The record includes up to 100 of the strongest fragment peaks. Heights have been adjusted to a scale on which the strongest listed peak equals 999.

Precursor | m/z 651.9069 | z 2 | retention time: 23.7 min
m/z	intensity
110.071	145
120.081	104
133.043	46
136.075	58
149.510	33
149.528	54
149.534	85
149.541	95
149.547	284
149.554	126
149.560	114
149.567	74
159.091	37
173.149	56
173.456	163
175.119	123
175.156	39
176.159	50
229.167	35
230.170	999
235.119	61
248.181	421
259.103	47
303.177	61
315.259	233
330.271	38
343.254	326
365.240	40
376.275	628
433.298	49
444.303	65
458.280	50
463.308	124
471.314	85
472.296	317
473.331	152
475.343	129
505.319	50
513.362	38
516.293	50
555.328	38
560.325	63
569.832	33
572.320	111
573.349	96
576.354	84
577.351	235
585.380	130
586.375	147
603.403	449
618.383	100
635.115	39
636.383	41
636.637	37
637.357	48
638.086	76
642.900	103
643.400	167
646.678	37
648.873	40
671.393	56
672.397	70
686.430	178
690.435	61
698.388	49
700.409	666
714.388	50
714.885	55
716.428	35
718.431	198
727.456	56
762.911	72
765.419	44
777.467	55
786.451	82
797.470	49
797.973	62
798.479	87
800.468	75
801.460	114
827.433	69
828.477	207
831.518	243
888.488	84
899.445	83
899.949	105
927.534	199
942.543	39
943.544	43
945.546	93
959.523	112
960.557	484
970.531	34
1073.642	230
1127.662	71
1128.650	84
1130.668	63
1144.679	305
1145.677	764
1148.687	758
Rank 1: (+229.16)-IELDQVK(+229.16) (99%)
Molecular formula: C53[13C]8H105N11[15N]2O17
Calculated mass: 1301.7960 Da
Share of listed intensity explained: 39%
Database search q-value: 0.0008
Protein match: Coiled-coil domain-containing protein 90B, mitochondrial (CCDC90B, Q9GZT6)
Position in protein: 146-152
Protein's organism: Homo sapiens
Measured neutral mass: 1301.799 Da
Order taken from the database: none
Peaks accounted for: tag ion at 230.170 | a(1) at 315.259 | b(1) at 343.254 | y(1) at 376.275 | a(2) at 444.303 | b(2) at 472.296 | y(2) at 475.343 | b(3) at 585.380 | y(3)-17 at 586.375 | y(3) at 603.403 | prec-18^2 at 642.900 | b(4) at 700.409 | y(4) at 718.431 | y(5) at 831.518 | b(6) at 927.534 | y(6)-18 at 942.543 | y(6)-18+i at 943.544 | y(6) at 960.557

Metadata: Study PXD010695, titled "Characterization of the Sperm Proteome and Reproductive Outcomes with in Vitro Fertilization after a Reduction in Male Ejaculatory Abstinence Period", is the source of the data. The sample originates from Homo sapiens. Recorded for this sample: material: sperm from semen; clinical group: normal. Protease: trypsin. Note that the data were acquired on Orbitrap Fusion with HCD fragmentation.